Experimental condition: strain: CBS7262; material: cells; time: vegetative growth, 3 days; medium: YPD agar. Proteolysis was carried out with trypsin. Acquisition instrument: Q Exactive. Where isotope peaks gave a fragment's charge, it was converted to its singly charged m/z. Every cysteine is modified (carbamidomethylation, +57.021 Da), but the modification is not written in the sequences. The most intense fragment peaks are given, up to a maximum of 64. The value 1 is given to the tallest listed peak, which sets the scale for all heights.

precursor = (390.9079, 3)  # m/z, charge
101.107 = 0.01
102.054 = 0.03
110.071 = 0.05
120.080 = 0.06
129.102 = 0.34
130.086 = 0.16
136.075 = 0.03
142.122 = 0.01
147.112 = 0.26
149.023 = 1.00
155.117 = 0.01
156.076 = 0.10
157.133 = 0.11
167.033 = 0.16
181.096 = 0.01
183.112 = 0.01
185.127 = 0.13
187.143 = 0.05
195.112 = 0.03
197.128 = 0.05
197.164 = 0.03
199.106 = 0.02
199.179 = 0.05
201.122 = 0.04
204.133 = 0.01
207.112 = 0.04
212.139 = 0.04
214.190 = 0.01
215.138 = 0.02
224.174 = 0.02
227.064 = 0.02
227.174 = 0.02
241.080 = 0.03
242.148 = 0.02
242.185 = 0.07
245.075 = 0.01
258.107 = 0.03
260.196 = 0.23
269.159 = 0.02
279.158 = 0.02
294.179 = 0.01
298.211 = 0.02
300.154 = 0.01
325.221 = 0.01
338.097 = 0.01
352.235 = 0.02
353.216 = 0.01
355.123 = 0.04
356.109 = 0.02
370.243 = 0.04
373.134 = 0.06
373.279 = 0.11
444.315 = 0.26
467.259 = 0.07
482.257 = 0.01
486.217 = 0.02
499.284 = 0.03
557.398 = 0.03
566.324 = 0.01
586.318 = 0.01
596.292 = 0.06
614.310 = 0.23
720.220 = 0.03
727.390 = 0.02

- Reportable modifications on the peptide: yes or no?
  None.

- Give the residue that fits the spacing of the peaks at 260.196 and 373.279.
  Gap 113.083: leucine or isoleucine (L/I), residue mass 113.084.

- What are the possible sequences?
  NEKLEIALIK
Confidence: very strong

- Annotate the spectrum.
  129.102 y1-H2O
444.315 y4
147.112 y1
614.310 b5
260.196 y2
130.086 y1-NH3
373.279 y3
467.259 b4-H2O
242.185 y2-H2O
187.143 y3++
557.398 y5
102.054 imm. E
727.390 b6
227.064 b2-NH3
298.211 int. IAL
101.107 imm. K
586.318 a5